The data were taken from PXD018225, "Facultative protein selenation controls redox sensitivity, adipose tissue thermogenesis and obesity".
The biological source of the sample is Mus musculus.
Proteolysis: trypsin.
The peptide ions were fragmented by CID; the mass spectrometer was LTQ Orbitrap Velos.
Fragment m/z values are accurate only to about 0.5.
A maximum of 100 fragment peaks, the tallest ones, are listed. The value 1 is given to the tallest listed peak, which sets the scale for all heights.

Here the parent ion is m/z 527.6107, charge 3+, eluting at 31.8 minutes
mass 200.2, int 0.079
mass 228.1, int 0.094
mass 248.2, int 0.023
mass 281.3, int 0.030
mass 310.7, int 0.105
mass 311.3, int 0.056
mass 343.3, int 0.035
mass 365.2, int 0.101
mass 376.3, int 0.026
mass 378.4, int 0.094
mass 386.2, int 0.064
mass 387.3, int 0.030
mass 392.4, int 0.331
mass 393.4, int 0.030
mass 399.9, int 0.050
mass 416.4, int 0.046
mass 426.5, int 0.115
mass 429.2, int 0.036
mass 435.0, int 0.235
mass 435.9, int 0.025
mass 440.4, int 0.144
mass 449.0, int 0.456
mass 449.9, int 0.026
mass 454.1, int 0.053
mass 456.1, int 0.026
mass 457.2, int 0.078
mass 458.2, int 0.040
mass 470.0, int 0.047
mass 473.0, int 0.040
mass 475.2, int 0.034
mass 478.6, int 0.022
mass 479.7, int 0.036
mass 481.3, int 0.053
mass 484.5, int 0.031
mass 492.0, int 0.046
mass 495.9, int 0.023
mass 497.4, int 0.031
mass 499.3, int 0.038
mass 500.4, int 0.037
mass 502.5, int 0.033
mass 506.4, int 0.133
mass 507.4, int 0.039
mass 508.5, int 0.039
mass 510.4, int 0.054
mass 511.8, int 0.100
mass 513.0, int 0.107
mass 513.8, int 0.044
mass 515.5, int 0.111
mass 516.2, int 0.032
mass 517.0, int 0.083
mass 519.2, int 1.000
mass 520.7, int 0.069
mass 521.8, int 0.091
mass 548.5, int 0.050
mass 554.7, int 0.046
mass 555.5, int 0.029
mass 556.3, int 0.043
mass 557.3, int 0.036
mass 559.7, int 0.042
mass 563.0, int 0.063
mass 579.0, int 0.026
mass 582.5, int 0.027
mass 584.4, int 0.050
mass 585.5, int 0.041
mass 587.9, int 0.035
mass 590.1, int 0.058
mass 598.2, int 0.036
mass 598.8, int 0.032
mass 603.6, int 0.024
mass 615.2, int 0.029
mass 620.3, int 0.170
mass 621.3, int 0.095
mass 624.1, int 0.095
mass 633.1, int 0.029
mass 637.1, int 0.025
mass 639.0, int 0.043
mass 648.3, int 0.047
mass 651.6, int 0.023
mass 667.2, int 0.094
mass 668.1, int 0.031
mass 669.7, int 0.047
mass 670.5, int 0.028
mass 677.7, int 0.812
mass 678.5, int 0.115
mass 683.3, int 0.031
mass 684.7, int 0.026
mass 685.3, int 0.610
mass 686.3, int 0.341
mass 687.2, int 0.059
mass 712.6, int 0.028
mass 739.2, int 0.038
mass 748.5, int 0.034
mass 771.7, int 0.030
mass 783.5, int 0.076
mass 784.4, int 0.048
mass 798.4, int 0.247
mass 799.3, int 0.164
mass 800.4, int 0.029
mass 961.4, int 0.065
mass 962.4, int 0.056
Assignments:
386.2  y3 +PNR
685.3  y5 +C[Nethylmaleimide]A
798.4  y6 +L
961.4  y7 +Y
620.3  b3 +[TMT6plex]-NIY
310.7  b3++
783.5  b4 +Y
392.4  b4++
449.0  b5++ +L
521.8  parent-H2O+++
686.3  y5 isotope
784.4  b4 isotope
799.3  y6 isotope
Best hit: [TMT6plex]-NIYYLC[Nethylmaleimide]APNR
Confidence: very strong, 99%
Calculated mass: 1579.8020 Da; Error: +5.2 ppm; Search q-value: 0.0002; Source protein: Heat shock protein 75 kDa, mitochondrial (Trap1, Q9CQN1); Order taken from the database: N1-Y3, C6-A7, P8-R10